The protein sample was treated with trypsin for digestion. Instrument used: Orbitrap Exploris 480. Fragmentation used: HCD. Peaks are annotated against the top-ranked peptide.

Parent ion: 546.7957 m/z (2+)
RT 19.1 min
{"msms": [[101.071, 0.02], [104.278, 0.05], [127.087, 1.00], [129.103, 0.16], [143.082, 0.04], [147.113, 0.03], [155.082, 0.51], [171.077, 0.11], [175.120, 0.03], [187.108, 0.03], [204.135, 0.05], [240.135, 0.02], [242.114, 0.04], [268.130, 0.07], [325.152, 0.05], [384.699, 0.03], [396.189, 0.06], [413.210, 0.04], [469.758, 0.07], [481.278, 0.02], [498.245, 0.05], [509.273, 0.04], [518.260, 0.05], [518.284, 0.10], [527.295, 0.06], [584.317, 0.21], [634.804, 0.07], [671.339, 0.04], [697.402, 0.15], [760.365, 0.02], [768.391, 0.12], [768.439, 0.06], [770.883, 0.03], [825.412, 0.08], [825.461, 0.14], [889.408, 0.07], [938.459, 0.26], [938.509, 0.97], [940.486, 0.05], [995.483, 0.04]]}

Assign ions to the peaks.
127.087 → a2
143.082 → int. P[Oxidation]G-CO
155.082 → b2
171.077 → int. P[Oxidation]G
175.120 → y1
240.135 → a3
242.114 → int. P[Oxidation]GA
268.130 → b3
325.152 → b4
396.189 → b5
469.758 → y10++
481.278 → a6
509.273 → b6
518.284 → y11++
527.295 → y5
584.317 → y6
697.402 → y7
768.439 → y8
825.461 → y9
938.509 → y10

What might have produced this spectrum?
GPP[Oxidation]GALGPTGPR, probability 0.90

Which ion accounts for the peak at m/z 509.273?
m/z 509.273 = b6; the first 6 residues (GPPGAL), charge 1+.

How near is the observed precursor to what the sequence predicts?
The theoretical value, m/z 546.7935, yields a relative error of +4.1 ppm.

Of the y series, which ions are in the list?
y1, y5, y6, y7, y8, y9, y10 and y11.

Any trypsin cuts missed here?
There are none.